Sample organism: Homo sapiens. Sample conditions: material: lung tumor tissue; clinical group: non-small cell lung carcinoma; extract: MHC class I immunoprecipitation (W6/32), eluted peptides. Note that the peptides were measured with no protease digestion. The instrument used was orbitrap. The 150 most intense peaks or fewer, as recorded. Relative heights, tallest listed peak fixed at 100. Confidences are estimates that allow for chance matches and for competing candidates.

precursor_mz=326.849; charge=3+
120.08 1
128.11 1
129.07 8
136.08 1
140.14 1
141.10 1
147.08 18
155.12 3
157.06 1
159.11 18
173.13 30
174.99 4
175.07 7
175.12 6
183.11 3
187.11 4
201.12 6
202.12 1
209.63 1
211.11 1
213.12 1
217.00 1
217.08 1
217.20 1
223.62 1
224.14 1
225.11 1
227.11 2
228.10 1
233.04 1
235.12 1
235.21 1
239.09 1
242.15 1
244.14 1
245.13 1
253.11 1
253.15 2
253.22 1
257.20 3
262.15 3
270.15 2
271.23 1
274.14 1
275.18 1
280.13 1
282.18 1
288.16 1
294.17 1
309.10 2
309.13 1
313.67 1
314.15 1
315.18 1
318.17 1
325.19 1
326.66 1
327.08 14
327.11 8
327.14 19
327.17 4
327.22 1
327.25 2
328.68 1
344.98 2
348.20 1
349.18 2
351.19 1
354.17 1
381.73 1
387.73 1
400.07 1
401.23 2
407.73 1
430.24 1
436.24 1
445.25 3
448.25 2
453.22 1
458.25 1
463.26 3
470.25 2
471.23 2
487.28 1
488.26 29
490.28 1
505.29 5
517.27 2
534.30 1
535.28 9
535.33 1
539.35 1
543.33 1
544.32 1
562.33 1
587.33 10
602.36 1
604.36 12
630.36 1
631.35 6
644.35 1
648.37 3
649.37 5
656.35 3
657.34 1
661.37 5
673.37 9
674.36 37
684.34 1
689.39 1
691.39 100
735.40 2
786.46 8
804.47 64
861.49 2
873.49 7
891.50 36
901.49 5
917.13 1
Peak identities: a2 = 147.08, b2-H2O = 157.06, int SV-CO = 159.11, int SI-CO = 173.13, b2 = 175.07, y1 = 175.12, int SI-H2O = 183.11, int SV = 187.11, int SI = 201.12, y3 2+ = 209.63, y2-H2O = 244.14, y2-NH3 = 245.13, y4 2+ = 253.15, y2 = 262.15, b3-H2O = 270.15, int SVS = 274.14, b3 = 288.16, y5-NH3 2+ = 294.17, y3-NH3 = 401.23, int SVSR = 430.24, y4-H2O = 487.28, y4-NH3 = 488.26, y4 = 505.29, y5-NH3 = 587.33, y5 = 604.36, y6-H2O = 673.37, y6-NH3 = 674.36, y6 = 691.39, y7-H2O = 786.46, y7 = 804.47, y8-H2O = 873.49, y8 = 891.50
Putative peptide: SSISVSRSR (99%)
Modified residues: none | Chemical formula: C38H71N15O15 | Calculated monoisotopic mass: 977.5254 Da | Share of listed intensity explained: 73% | Bond coverage: 8 of 8